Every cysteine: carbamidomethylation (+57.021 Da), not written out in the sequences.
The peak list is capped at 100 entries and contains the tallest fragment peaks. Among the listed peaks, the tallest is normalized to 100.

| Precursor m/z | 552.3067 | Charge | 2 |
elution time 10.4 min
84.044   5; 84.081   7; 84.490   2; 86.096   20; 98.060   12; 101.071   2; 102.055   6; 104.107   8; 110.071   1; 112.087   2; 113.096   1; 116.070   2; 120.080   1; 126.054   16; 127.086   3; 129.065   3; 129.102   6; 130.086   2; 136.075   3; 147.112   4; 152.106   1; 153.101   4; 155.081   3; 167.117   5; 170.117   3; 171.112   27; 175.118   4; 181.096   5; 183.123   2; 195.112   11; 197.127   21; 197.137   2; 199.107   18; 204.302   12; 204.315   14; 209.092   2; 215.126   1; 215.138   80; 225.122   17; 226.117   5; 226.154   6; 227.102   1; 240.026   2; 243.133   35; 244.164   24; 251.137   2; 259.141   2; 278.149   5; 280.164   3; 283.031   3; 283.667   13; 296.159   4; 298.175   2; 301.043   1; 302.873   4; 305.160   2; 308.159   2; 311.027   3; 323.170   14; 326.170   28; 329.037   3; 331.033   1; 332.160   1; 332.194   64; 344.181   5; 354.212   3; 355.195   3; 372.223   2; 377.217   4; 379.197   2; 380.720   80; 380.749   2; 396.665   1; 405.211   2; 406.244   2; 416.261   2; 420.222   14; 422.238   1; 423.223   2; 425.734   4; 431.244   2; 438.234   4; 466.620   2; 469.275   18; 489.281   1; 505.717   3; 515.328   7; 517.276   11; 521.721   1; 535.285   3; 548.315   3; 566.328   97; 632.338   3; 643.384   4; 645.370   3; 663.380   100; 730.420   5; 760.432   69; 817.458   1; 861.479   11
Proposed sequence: EITPPPPQPK - confident, 99%
Theoretical neutral mass: 1102.6023 Da; Mass error: -3.1 ppm; Bonds covered: 8 of 9; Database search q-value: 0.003; Protein match: Lipoamide acyltransferase component of branched-chain alpha-keto acid dehydrogenase complex, mitochondrial (Dbt, P53395); Residues: 224-233; Species: Mus musculus; Measured neutral mass: 1102.599 Da; Termini: one end was not made by the enzyme; Residues the ladder does not order: E1-I2
Explained peaks: 663.380 [y6], 566.328 [y5], 215.138 [a2], 380.720 [y7(2+)], 760.432 [y7], 332.194 [y6(2+)], 243.133 [b2], 326.170 [b3-18], 171.112 [internal TP-28], 244.164 [y2], 86.096 [Imm-L/I], 469.275 [y4], 199.107 [internal TP], 225.122 [b2-18], 323.170 [internal PPQ], 420.222 [internal PPPQ], 283.667 [y5(2+)], 195.112 [internal PP], 517.276 [internal PPPPQ], 861.479 [y8], 84.081 [Imm-K-17], 226.154 [y2-18], 129.102 [y1-18], 102.055 [a1], 84.044 [Imm-E-18], 226.117 [internal PQ], 167.117 [internal PP-28], 278.149 [internal TPP-18], 181.096 [internal TP-18], 344.181 [b3], 296.159 [internal TPP], 147.112 [y1], 355.195 [y3-17], 354.212 [y3-18], 423.223 [b4-18], 101.071 [Imm-Q], 130.086 [y1-17], 431.244 [y8(2+)], 372.223 [y3], 422.238 [y8-18(2+)]

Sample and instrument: The biological material was derived from Mus musculus. Experimental condition: genotype: wild type; treatment: anti-DBT antibody pull-down. The digestion used trypsin. Instrument: Q Exactive, HCD.